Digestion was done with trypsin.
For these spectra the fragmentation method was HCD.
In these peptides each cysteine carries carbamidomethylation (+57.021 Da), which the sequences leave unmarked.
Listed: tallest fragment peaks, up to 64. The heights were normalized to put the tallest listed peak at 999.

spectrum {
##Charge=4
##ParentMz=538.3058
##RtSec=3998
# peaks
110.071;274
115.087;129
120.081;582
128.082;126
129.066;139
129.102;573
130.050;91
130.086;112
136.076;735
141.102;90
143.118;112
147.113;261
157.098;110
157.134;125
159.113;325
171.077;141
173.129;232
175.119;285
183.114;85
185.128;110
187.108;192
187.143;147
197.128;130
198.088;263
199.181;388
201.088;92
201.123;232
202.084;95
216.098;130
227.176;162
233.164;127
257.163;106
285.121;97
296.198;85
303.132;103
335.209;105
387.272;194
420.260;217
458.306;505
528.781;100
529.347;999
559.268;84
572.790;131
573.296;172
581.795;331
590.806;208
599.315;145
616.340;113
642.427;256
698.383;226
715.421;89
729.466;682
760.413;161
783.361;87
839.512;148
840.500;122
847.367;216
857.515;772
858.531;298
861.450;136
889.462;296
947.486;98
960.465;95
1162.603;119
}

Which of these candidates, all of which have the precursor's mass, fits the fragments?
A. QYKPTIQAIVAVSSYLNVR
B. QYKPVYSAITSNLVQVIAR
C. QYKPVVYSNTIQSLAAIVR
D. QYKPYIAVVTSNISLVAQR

It's C: QYKPVVYSNTIQSLAAIVR. Compare the matched b and y ions: 1 for A, 3 for B, 10 for C and 1 for D.

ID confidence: high
Ions assigned: y(5) = 529.347, y(8) = 857.515, imm Y = 136.076, y(7) = 729.466, y(4) = 458.306, b(10)-H2O 2+ = 581.795, y(1) = 175.119, internal NT-H2O = 198.088, y(6) = 642.427, internal SL-CO = 173.129, internal SL = 201.123, b(6)-NH3 = 698.383, y(8)-H2O 2+ = 420.260, b(10) 2+ = 590.806, y(3) = 387.272, y(8)-H2O = 839.512, b(5)-NH3 = 599.315, b(7)-NH3 = 861.450, internal PV = 197.128, internal NT = 216.098, internal LA-CO = 157.134, y(8)-NH3 = 840.500, b(10)-H2O = 1162.603, b(5) = 616.340, internal LA = 185.128, y(2)-NH3 = 257.163, internal SNT = 303.132, b(8)-H2O = 947.486, internal SNT-H2O = 285.121, internal SN = 202.084, b(6) = 715.421, internal PVV = 296.198, internal SL-H2O = 183.114